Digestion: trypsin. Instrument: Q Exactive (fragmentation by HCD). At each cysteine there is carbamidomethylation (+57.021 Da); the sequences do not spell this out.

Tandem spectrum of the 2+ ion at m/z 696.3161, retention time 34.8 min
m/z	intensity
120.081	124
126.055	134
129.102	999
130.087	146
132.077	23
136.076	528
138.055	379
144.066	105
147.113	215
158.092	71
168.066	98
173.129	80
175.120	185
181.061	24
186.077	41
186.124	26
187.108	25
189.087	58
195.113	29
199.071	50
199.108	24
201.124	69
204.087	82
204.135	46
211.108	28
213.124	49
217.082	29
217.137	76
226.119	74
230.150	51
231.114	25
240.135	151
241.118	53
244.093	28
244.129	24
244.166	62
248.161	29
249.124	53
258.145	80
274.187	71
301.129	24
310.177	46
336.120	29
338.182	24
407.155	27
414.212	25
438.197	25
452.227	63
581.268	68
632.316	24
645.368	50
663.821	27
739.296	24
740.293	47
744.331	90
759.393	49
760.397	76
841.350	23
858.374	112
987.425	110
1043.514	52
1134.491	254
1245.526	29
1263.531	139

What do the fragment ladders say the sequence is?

The precursor's neutral mass is 1390.618 Da, given m/z 696.3161 and charge 2+.

The y ladder begins at 19.018 (water plus a proton) and is read from the C-terminus:
y1 175.120: +156.102 = R
y2 338.182: +163.062 = Y
y3 452.227: +114.045 = N
y4 581.268: +129.041 = E
y5 744.331: +163.063 = Y
y6 858.374: +114.043 = N
y7 987.425: +129.051 = E
y8 1134.491: +147.066 = F
y9 1263.531: +129.040 = E
From the last y ion to the whole peptide (MH+): 128.09 = K

For the matched peptide, KEFENYENYR, the calculated mass is 1390.615 Da.

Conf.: confident, 99%
Fragment assignments: 120.081: imm(F) | 136.076: imm(Y) | 158.092: y1-NH3 | 175.120: y1 | 230.150: a2 | 240.135: b2-H2O | 241.118: b2-NH3 | 258.145: b2 | 338.182: y2 | 407.155: ENY internal | 452.227: y3 | 581.268: y4 | 744.331: y5 | 841.350: y6-NH3 | 858.374: y6 | 987.425: y7 | 1134.491: y8 | 1245.526: y9-H2O | 1263.531: y9